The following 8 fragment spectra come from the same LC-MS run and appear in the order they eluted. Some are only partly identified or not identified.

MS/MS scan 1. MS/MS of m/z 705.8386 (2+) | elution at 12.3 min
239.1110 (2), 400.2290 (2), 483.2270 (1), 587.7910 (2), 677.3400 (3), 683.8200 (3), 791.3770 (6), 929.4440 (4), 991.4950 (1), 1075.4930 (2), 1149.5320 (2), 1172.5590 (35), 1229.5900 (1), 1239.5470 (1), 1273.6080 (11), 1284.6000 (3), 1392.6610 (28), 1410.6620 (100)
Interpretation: HTPFHNNYRPQ
Estimated confidence: 99%
Runners-up: none in contention
Modified residues: none
Formula: C63H87N21O17
Mass error: +2.7 ppm
Taxon: Flavobacterium johnsoniae
Labelled peaks: {"1410.6620": "precursor", "1172.5590": "y9", "1273.6080": "y10", "791.3770": "y6", "677.3400": "y5", "239.1110": "b2", "1149.5320": "b9-H2O", "1075.4930": "y8", "400.2290": "y3", "483.2270": "b4"}

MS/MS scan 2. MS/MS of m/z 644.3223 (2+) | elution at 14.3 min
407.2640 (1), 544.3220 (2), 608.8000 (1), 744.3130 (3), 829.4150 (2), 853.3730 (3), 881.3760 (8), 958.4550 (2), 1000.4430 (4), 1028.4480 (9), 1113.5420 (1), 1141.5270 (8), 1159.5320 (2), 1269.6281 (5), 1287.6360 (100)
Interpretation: AEEEREHFLK
Estimated confidence: 99%
Runners-up: none in contention
Modified residues: none
Formula: C56H86N16O19
Mass error: +3.5 ppm
Taxon: Flavobacterium johnsoniae
Labelled peaks: {"1287.6360": "precursor", "1028.4480": "b8", "881.3760": "b7", "1141.5270": "b9", "1000.4430": "a8", "853.3730": "a7", "744.3130": "b6", "544.3220": "y4", "608.8000": "y9++", "407.2640": "y3"}

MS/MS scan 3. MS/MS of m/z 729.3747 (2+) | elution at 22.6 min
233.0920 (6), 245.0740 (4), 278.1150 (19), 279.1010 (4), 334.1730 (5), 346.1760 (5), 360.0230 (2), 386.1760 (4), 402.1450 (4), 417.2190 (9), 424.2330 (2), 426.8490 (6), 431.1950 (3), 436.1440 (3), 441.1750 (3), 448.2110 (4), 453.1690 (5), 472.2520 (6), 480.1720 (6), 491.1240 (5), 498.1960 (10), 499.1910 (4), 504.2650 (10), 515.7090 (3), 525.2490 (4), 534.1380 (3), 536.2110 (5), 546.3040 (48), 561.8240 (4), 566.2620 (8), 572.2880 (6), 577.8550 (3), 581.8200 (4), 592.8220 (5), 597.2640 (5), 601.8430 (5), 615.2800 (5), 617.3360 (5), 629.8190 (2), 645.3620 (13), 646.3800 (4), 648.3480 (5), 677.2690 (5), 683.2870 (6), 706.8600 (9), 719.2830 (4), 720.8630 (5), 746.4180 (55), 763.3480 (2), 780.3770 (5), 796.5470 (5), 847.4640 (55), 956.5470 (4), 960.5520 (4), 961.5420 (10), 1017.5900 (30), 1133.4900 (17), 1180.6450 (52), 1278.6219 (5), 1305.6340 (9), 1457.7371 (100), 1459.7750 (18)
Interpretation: YNYGLTTVGK[+57.0215]ER
Estimated confidence: 65%
Runners-up: YNYGLTTVGKE[+57.0215]R (5%); anything else (30%)
The peaks do not settle the modification site.
Labelled peaks under the best match: {"1457.7371": "precursor", "847.4640": "y7", "746.4180": "y6", "1180.6450": "y10", "546.3040": "y4", "278.1150": "b2", "645.3620": "y5", "498.1960": "b4", "472.2520": "y3-NH3", "720.8630": "precursor-NH3++", "581.8200": "y10-H2O++", "960.5520": "y8", "441.1750": "b3", "424.2330": "y7++"}

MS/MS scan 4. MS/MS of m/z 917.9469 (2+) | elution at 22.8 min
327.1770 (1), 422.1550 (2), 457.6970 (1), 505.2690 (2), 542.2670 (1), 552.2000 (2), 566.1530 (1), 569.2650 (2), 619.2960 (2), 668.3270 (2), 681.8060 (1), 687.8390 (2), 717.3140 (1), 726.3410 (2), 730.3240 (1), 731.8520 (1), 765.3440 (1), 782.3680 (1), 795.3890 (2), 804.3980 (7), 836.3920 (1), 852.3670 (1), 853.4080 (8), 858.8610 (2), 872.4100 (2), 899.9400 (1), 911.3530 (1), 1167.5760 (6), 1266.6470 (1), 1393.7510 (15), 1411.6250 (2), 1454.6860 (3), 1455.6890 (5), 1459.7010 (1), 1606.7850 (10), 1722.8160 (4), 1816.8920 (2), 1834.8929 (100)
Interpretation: IDPNEVNSLPHNEAGTK
Estimated confidence: 99%
Runners-up: none in contention
Modified residues: none
Formula: C77H123N23O29
Mass error: -3.5 ppm
Taxon: Flavobacterium johnsoniae
Labelled peaks: {"1834.8929": "precursor", "1606.7850": "y15", "853.4080": "y8", "1167.5760": "y11", "668.3270": "b6", "619.2960": "y6", "569.2650": "b5", "795.3890": "y15-NH3++", "505.2690": "y5", "1266.6470": "y12", "765.3440": "b7-NH3", "852.3670": "b8-NH3", "1459.7010": "b13", "782.3680": "b7", "836.3920": "y8-NH3"}

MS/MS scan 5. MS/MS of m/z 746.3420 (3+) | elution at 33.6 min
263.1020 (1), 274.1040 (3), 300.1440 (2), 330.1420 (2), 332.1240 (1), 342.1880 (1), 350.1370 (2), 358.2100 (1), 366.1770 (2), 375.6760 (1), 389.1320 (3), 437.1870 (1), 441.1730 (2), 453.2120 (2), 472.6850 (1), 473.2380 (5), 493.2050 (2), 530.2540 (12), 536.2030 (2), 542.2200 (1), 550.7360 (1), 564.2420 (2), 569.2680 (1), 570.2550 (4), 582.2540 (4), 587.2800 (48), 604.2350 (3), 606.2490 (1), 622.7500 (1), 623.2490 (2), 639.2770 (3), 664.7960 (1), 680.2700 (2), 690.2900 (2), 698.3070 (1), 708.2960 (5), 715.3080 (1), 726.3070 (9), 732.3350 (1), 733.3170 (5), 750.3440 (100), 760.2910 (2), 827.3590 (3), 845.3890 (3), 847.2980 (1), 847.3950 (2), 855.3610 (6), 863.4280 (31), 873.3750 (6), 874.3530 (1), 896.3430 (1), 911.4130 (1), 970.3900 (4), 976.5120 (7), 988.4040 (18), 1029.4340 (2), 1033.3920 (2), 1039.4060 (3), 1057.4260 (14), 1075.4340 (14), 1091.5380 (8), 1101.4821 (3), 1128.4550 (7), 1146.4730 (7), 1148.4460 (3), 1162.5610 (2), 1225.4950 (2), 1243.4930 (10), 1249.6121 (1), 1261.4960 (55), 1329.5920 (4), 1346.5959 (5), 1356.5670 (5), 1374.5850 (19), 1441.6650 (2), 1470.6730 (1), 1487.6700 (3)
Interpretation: LDHSEGSFDSADLIYGGDT[-18.0106]QK
Estimated confidence: 75%
Runners-up: LDHSEGSFDSADLIYGGD[-18.0106]TQK (10%)
The peaks do not settle the modification site.
Taxon: Flavobacterium johnsoniae
Labelled peaks under the best match: {"750.3440": "y7", "1261.4960": "b12", "587.2800": "y6", "863.4280": "y8", "1374.5850": "b13", "988.4040": "b9", "1057.4260": "b10-H2O", "1075.4340": "b10", "530.2540": "y5", "1243.4930": "b12-H2O", "726.3070": "b7", "1091.5380": "y10", "976.5120": "y9", "1146.4730": "b11", "1128.4550": "b11-H2O", "873.3750": "b8", "855.3610": "b8-H2O", "473.2380": "y4", "1356.5670": "b13-H2O", "1346.5959": "a13", "733.3170": "y7-NH3", "708.2960": "b7-H2O", "582.2540": "b5", "570.2550": "y6-NH3", "970.3900": "b9-H2O", "639.2770": "b6", "389.1320": "DSAD internal", "1487.6700": "b14", "274.1040": "SEG internal", "564.2420": "b5-H2O", "366.1770": "b3", "453.2120": "b4", "350.1370": "SFD internal", "375.6760": "y7++", "437.1870": "b8++", "732.3350": "y7-H2O", "263.1020": "FD internal", "358.2100": "y3", "569.2680": "y6-H2O", "332.1240": "SFD-H2O internal", "1249.6121": "y12"}

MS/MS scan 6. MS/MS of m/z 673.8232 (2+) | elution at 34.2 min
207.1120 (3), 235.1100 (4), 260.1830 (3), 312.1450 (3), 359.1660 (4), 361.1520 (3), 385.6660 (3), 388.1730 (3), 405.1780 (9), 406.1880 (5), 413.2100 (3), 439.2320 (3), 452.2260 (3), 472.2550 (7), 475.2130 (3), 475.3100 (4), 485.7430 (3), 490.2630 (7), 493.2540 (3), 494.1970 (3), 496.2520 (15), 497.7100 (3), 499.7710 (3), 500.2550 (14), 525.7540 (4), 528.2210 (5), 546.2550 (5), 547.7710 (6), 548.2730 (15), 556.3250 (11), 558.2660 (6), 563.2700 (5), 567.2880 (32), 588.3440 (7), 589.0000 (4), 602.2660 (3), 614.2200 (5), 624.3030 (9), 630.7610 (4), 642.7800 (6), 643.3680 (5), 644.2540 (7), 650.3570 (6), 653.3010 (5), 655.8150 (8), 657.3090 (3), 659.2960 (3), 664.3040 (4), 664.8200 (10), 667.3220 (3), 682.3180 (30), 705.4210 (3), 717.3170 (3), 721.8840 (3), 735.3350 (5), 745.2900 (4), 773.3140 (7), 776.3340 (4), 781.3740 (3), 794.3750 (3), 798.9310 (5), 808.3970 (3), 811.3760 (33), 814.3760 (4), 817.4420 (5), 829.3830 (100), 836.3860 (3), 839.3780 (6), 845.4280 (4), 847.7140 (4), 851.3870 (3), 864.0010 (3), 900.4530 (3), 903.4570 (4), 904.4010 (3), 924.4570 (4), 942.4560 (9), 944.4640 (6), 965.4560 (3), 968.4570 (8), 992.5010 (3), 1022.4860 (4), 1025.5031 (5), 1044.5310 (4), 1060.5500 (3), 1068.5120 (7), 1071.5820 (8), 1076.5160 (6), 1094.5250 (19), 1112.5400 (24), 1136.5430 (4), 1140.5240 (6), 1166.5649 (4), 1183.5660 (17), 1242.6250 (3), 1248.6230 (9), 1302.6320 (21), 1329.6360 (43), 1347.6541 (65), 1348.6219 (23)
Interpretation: YAST[-18.0106]IFDAGTYR
Estimated confidence: 85%
Runners-up: anything else (15%)
Modified residues: dehydration on T4
Formula: C62H87N15O19
Mass error: +1.2 ppm
Taxon: Flavobacterium johnsoniae
Labelled peaks: {"829.3830": "y7", "811.3760": "y7-H2O", "567.2880": "y5", "682.3180": "y6", "1112.5400": "y10", "1094.5250": "y10-H2O", "1183.5660": "y11", "496.2520": "y4", "500.2550": "b5-H2O", "664.8200": "precursor-H2O++", "942.4560": "y8", "405.1780": "b4", "547.7710": "y10-H2O++", "406.1880": "y7-H2O++", "1025.5031": "y9", "664.3040": "y6-H2O", "1166.5649": "y11-NH3", "235.1100": "b2", "924.4570": "y8-H2O", "207.1120": "a2", "851.3870": "b8", "439.2320": "y3"}

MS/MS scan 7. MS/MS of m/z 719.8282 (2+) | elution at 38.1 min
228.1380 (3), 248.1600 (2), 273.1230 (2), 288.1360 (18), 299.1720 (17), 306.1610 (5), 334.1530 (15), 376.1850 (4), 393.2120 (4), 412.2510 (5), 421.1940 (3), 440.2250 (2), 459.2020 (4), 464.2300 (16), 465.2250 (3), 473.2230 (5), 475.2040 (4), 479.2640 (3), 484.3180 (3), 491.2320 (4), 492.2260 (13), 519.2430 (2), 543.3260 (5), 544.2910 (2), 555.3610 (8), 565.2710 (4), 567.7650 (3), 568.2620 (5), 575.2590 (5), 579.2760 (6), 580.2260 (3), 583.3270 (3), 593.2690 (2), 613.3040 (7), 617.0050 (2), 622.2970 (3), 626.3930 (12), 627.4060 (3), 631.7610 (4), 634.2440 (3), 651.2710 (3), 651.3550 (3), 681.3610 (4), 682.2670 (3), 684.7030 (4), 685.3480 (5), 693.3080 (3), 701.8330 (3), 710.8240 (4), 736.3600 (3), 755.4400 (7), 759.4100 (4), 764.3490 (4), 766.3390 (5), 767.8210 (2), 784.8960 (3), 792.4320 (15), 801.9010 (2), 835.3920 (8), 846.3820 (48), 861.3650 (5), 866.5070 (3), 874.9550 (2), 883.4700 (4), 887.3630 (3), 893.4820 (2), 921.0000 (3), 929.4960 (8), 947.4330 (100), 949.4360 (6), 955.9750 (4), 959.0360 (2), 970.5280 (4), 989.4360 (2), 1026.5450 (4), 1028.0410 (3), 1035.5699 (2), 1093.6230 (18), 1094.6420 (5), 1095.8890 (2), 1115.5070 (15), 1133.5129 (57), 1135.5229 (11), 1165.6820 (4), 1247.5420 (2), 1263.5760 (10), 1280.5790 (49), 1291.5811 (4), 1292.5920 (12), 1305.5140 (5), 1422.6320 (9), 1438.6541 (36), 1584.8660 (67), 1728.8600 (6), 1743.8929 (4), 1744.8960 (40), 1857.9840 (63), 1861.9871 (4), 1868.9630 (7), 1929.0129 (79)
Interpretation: ASFWTN[-17.0265]GIDSETK
Estimated confidence: 65%
Runners-up: anything else (35%)
Labelled peaks: {"947.4330": "y9", "1133.5129": "y10", "1280.5790": "y11", "846.3820": "y8", "1438.6541": "precursor", "288.1360": "b3-H2O", "464.2300": "y4", "1115.5070": "y10-H2O", "492.2260": "b4", "575.2590": "b5-H2O", "710.8240": "precursor-H2O++", "593.2690": "b5", "248.1600": "y2"}

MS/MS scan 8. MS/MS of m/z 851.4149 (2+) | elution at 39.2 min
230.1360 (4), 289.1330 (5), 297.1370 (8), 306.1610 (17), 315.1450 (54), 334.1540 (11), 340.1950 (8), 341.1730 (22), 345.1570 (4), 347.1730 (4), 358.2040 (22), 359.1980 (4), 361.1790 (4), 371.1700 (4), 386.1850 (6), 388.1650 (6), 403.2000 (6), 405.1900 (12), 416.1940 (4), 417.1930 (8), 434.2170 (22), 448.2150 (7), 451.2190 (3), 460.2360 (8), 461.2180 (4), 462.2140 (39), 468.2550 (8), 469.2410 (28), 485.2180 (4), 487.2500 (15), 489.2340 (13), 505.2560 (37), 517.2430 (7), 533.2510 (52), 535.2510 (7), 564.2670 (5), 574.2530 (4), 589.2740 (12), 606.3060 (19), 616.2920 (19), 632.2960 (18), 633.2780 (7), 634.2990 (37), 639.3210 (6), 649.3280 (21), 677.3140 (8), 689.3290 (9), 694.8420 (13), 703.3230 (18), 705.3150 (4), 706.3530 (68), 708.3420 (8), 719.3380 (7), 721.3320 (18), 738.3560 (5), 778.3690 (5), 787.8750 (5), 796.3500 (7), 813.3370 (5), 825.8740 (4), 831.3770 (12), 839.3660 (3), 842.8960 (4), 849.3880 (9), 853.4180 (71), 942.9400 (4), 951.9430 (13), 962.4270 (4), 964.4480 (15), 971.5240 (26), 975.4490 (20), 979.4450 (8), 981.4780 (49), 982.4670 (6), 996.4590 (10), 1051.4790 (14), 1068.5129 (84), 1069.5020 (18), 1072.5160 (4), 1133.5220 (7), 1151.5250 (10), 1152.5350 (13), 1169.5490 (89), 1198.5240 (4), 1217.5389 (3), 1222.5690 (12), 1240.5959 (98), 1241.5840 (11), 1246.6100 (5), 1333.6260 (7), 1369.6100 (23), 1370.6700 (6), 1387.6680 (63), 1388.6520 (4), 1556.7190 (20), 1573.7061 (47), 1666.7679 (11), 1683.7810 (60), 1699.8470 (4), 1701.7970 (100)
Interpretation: GAWFATSQFGYQQT[-18.0106]K
Estimated confidence: 85%
Runners-up: anything else (15%)
Modified residues: dehydration on T14
Formula: C80H108N20O22
Mass error: +12.1 ppm
Labelled peaks: {"1701.7970": "precursor", "1240.5959": "y11", "1169.5490": "y10", "1068.5129": "y9", "853.4180": "y7", "706.3530": "y6", "1387.6680": "y12", "315.1450": "b3", "533.2510": "b5", "981.4780": "y8", "462.2140": "b4", "505.2560": "a5", "634.2990": "b6", "469.2410": "y4-NH3", "434.2170": "a4", "649.3280": "y5", "1556.7190": "y13-NH3", "606.3060": "a6", "616.2920": "b6-H2O", "703.3230": "b7-H2O", "721.3320": "b7", "306.1610": "WF-CO internal", "964.4480": "y8-NH3", "1051.4790": "y9-NH3", "1152.5350": "y10-NH3", "831.3770": "b8-H2O", "405.1900": "AWF internal", "334.1540": "WF internal", "996.4590": "b9", "849.3880": "b8", "689.3290": "y6-NH3", "297.1370": "b3-H2O", "468.2550": "y4-H2O", "340.1950": "y3-H2O", "778.3690": "y13-H2O++", "842.8960": "precursor-NH3++", "1198.5240": "b11-H2O"}

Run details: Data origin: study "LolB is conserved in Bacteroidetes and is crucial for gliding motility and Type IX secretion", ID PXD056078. The sample material stems from Flavobacterium johnsoniae. Digest: trypsin. Acquired on timsTOF Pro.